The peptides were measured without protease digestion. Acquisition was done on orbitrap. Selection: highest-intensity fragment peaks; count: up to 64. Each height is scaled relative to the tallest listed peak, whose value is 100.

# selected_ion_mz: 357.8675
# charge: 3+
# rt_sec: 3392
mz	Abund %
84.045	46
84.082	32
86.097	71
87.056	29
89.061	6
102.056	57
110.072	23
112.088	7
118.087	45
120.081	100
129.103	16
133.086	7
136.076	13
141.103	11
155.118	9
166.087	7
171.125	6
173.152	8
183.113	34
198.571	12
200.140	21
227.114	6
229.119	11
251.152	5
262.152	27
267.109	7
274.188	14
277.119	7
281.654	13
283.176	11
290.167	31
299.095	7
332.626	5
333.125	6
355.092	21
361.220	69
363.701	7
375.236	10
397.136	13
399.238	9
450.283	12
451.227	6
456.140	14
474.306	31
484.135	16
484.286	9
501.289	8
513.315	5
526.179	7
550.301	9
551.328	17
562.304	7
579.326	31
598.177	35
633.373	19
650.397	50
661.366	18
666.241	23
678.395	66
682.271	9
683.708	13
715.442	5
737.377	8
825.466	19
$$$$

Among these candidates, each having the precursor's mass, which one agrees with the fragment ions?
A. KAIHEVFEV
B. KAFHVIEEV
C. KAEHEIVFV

Answer: A
A count of matched b and y ions gives 7 for A, 3 for B and 2 for C.

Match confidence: confident, 99%
Fragment annotation:
Imm-E-H2O 84.05
Imm-K-NH3 84.08
Imm-L/I 86.10
Imm-E 102.06
Imm-H 110.07
y1 118.09
Imm-F 120.08
b2-NH3 183.11
b2 200.14
y2-H2O 229.12
b5-NH3++ 281.65
b5++ 290.17
b4 450.28
a5 551.33
b5-NH3 562.30
b5 579.33
a6 650.40
b6-NH3 661.37
b6 678.40
b7 825.47